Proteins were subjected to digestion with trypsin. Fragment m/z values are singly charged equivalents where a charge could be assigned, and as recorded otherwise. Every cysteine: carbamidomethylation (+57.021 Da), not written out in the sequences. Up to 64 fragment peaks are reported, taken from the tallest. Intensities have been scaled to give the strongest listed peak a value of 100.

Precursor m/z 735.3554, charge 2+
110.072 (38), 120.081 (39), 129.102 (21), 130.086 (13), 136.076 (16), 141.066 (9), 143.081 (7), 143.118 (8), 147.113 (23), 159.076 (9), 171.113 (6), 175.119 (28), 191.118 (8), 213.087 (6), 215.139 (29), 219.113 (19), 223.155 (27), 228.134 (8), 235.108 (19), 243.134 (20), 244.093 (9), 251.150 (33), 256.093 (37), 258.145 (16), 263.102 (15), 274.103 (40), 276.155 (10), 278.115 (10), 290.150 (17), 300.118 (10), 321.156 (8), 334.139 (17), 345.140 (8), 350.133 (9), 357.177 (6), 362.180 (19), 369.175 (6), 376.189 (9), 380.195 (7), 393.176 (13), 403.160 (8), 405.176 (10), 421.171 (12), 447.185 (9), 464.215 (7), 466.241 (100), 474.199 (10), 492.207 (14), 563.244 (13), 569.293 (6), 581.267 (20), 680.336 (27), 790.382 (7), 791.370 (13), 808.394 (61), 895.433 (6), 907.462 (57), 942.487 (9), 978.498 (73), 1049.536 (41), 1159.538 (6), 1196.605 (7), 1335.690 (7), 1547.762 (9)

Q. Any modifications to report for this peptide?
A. No reportable modification.

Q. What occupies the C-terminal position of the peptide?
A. Arginine (R)

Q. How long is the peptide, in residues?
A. Peptide length = 14 residues.

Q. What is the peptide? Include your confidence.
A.
1. ASDFAAVQVDGAYR: secure

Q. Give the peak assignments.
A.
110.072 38 unassigned
120.081 39 F immonium
129.102 21 unassigned
130.086 13 unassigned
136.076 16 Y immonium
141.066 9 b2-H2O+
143.081 7 internal AA
143.118 8 internal AV-CO
147.113 23 unassigned
159.076 9 b2+
171.113 6 internal AV
175.119 28 y1+
191.118 8 internal FA-CO
213.087 6 unassigned
215.139 29 unassigned
219.113 19 internal FA
223.155 27 unassigned
228.134 8 internal VQ
235.108 19 internal AY
243.134 20 unassigned
244.093 9 internal DGA
251.150 33 unassigned
256.093 37 b3-H2O+
258.145 16 unassigned
263.102 15 internal DF
274.103 40 b3+
276.155 10 unassigned
278.115 10 unassigned
290.150 17 internal FAA
300.118 10 unassigned
321.156 8 y2-NH3+
334.139 17 internal DFA
345.140 8 unassigned
350.133 9 internal SDF
357.177 6 unassigned
362.180 19 unassigned
369.175 6 unassigned
376.189 9 unassigned
380.195 7 unassigned
393.176 13 a4+
403.160 8 b4-H2O+
405.176 10 internal DFAA
421.171 12 b4+
447.185 9 unassigned
464.215 7 a5+
466.241 100 y4+
474.199 10 b5-H2O+
492.207 14 b5+
563.244 13 b6+
569.293 6 unassigned
581.267 20 y5+
680.336 27 y6+
790.382 7 unassigned
791.370 13 y7-NH3+
808.394 61 y7+
895.433 6 unassigned
907.462 57 y8+
942.487 9 unassigned
978.498 73 y9+
1049.536 41 y10+
1159.538 6 unassigned
1196.605 7 y11+
1335.690 7 unassigned
1547.762 9 unassigned

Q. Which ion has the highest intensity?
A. Identity of m/z 466.241: y4+ - the last 4 residues (GAYR), charge 1+.